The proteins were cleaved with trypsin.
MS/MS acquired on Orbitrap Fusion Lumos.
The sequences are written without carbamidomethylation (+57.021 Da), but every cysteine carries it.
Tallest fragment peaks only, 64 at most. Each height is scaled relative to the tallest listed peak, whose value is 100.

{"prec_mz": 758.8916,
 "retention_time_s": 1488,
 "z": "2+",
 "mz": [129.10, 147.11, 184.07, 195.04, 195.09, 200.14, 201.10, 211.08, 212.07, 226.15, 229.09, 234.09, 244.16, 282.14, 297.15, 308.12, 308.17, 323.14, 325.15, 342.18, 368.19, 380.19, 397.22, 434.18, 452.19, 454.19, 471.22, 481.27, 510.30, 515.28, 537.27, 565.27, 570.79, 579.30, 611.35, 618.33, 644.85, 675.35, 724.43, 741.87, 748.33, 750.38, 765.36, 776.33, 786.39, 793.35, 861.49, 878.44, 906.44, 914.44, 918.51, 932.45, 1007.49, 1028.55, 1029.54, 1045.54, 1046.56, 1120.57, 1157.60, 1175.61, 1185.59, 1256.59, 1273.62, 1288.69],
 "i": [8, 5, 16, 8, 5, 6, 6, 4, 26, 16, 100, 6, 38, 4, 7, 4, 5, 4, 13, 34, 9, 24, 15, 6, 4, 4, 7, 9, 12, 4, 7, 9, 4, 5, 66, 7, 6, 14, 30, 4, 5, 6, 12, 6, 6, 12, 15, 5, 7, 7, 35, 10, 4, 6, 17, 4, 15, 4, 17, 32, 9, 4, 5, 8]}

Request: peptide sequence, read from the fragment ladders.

Taking the precursor at m/z 758.8916 with its charge of 2+, we get a neutral mass of 1515.769 Da.

The y series goes from the C-terminus, and its starting value is water plus a proton (19.018):
y1 147.11: +128.09 = K
y2 244.16: +97.05 = P
y3 397.22: +153.06 = H(+15.99)
y4 510.30: +113.08 = L/I
y5 611.35: +101.05 = T
y6 724.43: +113.08 = L/I
y7 861.49: +137.06 = H
y8 918.51: +57.02 = G
y9 1046.56: +128.05 = Q
y10 1175.61: +129.05 = E
y11 1288.69: +113.08 = L/I
What remains between the final y ion and the whole peptide (MH+)? 228.09 = possibly M + P, or N + N

From the N-terminus, the b series, with one proton (1.007) as its origin:
b2 229.09: +228.08 = possibly M + P, or N + N
b3 342.18: +113.09 = L/I
b4 471.22: +129.04 = E
b? 793.35: +322.13 = a gap (residues unknown)
b? 906.44: +113.09 = L/I
b? 1007.49: +101.05 = T
b? 1120.57: +113.08 = L/I
b? 1273.62: +153.05 = H(+15.99)
MH+ less water exceeds the last b ion by 225.15, corresponding to possibly K + P

These steps get as far as [228.08 Da]LEQGHLTLH(ox)PK, leaving the gaps open. Leu and Ile weigh the same, so both are written L.

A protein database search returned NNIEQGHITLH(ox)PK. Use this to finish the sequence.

Gap 228.08 -> NN (228.086)
Calculated mass 1515.779 Da; observed 1515.769 Da.

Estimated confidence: 90%
Ions assigned: 229.09: b2; 611.35: y5; 244.16: y2; 918.51: y8; 342.18: b3; 1175.61: y10; 724.43: y6; 212.07: b2-NH3; 380.19: y3-NH3; 1029.54: y9-NH3; 1157.60: y10-H2O; 226.15: y2-H2O; 397.22: y3; 861.49: y7; 1046.56: y9; 325.15: b3-NH3; 765.36: a7; 510.30: y4; 793.35: b7; 481.27: internal ITLH(ox); 368.19: internal TLH(ox); 129.10: y1-H2O; 1288.69: y11; 906.44: b8; 471.22: b4; 776.33: b7-NH3; 644.85: y11^2; 750.38: p-NH3^2; 201.10: a2; 1028.55: y9-H2O; 308.17: internal GHI; 878.44: a8; 147.11: y1; 195.09: internal GH; 579.30: y10-H2O^2; 1273.62: b11; 454.19: b4-NH3; 1007.49: b9; 323.14: internal QGH; 1256.59: b11-NH3; 211.08: b2-H2O; 452.19: internal EQGH; 1120.57: b10; 515.28: y9-NH3^2